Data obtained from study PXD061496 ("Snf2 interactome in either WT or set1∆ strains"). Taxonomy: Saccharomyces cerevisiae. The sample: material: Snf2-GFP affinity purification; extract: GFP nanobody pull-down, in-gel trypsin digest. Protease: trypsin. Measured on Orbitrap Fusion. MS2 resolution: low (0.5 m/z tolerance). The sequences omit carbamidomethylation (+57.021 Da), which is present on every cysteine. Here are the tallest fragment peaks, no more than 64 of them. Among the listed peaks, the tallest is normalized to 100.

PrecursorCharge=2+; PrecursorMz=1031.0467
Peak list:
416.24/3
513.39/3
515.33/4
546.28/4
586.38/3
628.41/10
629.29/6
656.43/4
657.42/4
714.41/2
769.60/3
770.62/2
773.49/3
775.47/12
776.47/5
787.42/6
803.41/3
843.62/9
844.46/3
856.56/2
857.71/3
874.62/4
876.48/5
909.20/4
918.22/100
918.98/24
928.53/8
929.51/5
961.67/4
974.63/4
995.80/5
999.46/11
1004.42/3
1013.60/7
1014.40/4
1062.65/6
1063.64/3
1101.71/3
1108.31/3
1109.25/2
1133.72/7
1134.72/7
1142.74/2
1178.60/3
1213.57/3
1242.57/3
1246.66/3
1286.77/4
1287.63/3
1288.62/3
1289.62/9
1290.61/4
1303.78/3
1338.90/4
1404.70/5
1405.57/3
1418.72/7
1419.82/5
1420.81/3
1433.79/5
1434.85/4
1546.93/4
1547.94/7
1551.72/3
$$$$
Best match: AACLVQN[+0.9840]GIATWFPLAVTK [98%]
PTMs: deamidation on N7
Formula: C95H149N23O26S
Monoisotopic mass: 2060.0765 Da
Error: +1.1 ppm
Source protein: eIF-2-alpha kinase activator GCN1 (GCN1, P33892)
Protein positions: 830-848
Protein's organism: Saccharomyces cerevisiae
Stretches of unproven order: A1-L4, P14-K19
Identified fragments:
mz,ion
775.47,y7
999.46,b10
628.41,y6
928.53,b9
1133.72,y10
1418.72,y13
1062.65,y9
787.42,a8
1433.79,b13
1419.82,y13 isotope
776.47,y7 isotope
929.51,b9 isotope
961.67,y8
1546.93,y14
515.33,b5
1434.85,b13 isotope
1246.66,y11
1063.64,y9 isotope
1303.78,y12
416.24,b4
513.39,y5-H2O